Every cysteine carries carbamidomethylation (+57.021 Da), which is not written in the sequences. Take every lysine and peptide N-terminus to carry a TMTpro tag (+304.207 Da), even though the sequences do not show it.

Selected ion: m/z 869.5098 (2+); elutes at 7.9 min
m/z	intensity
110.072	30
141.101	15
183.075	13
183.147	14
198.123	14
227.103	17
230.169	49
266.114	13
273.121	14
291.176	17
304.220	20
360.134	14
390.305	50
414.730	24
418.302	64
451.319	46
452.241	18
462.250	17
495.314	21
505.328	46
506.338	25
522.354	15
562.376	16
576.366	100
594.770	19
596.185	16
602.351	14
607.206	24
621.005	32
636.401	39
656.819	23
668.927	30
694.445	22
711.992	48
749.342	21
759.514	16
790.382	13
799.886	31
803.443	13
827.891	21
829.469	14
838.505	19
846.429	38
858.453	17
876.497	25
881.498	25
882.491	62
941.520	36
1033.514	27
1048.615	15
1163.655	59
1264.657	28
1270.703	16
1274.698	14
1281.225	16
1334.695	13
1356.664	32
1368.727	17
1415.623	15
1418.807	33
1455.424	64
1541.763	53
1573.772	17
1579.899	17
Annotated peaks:
451.32: y1
522.35: y2
636.40: y3
881.50: y6
418.30: b1
505.33: b2
576.37: b3
390.31: a1
360.13: internal GMGN
Best hit: LSAPLAGMGNAK
Conf.: firm
Modified residues: only the fixed ones
Molecular formula: C64[13C]14H134N16[15N]4O21S
Monoisotopic mass: 1737.0104 Da
Cleavages seen: 7 of 11
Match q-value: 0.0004
Measured neutral mass: 1737.005 Da
Stretches of unproven order: P4-A6, G7-G9

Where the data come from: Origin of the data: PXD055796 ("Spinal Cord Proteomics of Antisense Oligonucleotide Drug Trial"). The sample comes from Homo sapiens. Cleavage enzyme: trypsin. Fragment spectra were generated by HCD and measured on Orbitrap Astral.